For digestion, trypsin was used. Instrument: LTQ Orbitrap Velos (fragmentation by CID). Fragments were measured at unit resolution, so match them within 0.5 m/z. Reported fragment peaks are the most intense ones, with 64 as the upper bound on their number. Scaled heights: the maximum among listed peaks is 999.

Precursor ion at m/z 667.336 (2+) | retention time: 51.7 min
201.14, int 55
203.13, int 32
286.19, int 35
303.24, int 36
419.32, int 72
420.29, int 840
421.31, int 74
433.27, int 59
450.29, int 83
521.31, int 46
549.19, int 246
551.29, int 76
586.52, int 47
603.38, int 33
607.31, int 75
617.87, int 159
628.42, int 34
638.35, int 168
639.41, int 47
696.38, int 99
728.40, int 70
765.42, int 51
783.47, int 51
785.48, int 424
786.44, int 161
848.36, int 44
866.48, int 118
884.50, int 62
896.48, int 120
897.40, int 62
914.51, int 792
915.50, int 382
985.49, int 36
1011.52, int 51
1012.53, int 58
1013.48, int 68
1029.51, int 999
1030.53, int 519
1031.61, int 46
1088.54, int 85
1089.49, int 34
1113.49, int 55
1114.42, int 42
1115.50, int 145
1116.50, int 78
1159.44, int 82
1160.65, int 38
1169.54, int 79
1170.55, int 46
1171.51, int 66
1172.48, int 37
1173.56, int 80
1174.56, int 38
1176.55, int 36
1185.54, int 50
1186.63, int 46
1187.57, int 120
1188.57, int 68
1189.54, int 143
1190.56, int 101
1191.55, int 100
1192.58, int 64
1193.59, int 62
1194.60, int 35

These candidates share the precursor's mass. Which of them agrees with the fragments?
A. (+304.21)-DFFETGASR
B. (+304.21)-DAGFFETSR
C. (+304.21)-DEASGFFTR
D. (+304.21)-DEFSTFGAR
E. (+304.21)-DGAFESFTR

Option D: (+304.21)-DEFSTFGAR. The number of matched b and y ions is 3 for A, 5 for B, 5 for C, 14 for D and 5 for E.

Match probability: 99%
Fragment assignments: 286.19: y3-NH3 | 303.24: y3 | 420.29: b1 | 421.31: b1 13C | 433.27: y4-NH3 | 450.29: y4 | 521.31: a2 | 549.19: b2 | 551.29: y5 | 638.35: y6 | 639.41: y6 13C | 696.38: b3 | 765.42: b4-H2O | 783.47: b4 | 785.48: y7 | 786.44: y7 13C | 866.48: b5-H2O | 884.50: b5 | 896.48: y8-H2O | 914.51: y8 | 915.50: y8 13C | 1013.48: b6-H2O | 1088.54: b7 | 1089.49: b7 13C | 1159.44: b8